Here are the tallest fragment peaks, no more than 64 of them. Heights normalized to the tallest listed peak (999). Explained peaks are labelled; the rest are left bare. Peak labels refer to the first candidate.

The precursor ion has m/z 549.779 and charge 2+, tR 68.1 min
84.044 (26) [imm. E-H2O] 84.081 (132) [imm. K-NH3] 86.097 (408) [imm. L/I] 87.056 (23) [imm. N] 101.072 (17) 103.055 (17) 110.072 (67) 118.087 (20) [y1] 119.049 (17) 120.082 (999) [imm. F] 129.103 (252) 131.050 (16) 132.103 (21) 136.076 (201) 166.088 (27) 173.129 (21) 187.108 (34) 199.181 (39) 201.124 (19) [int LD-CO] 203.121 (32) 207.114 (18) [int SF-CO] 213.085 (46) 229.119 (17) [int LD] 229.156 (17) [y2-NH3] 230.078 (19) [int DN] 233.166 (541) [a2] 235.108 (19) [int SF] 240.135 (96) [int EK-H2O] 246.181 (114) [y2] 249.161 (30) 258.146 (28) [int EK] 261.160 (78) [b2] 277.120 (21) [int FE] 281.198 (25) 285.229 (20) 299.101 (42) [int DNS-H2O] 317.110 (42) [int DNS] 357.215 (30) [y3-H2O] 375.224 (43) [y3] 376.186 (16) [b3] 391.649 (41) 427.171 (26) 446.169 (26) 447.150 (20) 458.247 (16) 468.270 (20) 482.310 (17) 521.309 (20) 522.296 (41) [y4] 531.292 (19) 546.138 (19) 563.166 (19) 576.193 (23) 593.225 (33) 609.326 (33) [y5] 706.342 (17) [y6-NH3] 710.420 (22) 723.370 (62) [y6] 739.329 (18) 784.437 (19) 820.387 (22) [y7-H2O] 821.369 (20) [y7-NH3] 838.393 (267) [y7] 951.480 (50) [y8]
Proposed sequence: FLDNSFEKV
Match confidence: 99%
PTMs: none
Intensity explained: 73%
Protein match: Centriolar coiled-coil protein of 110 kDa (CCP110, O43303)
Order not shown by the fragments: none

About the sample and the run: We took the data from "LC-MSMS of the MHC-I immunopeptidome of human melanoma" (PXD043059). The material is from Homo sapiens. Recorded for this sample: extract: MHC class I immunoprecipitated peptides. No protease was used to prepare these peptides. The measurements were made on orbitrap.